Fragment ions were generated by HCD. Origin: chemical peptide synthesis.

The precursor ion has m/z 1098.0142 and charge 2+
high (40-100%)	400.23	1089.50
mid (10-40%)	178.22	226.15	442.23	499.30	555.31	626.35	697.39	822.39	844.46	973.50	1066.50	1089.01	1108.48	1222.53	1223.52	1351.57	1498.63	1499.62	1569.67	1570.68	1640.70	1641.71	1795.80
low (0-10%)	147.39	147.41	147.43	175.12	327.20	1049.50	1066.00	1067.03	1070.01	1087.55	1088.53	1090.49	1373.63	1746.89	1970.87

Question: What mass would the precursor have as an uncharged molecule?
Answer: First m/z − 1.00728, then × 2: 2194.014 Da.

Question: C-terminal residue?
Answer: Arginine, written R.

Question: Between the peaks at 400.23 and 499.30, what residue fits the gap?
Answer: The observed gap, 99.07, agrees with the residue mass of valine (V), 99.07.

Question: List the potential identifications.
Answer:
1. PKTDIAAFENGGGDC[Carbamidomethyl]YVPQR | 99%

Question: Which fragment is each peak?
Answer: 175.12 y1, 400.23 y3, 499.30 y4, 822.39 y6, 1108.48 y10, 1222.53 y11, 1351.57 y12, 1498.63 y13, 1569.67 y14, 1640.70 y15, 1049.50 y19++, 226.15 b2, 327.20 b3, 442.23 b4, 555.31 b5, 626.35 b6, 697.39 b7, 844.46 b8, 973.50 b9, 1087.55 b10, 1373.63 b14, 1795.80 b17, 1089.01 prec-H2O++, 1089.50 prec-NH3++, 1570.68 y14 M+1, 1641.71 y15 M+1

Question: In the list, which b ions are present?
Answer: b2, b3, b4, b5, b6, b7, b8, b9, b10, b14 and b17.

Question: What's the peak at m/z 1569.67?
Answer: The ion observed at m/z 1569.67 is y14. It represents the last 14 residues (AFENGGGDCYVPQR), charge 1+.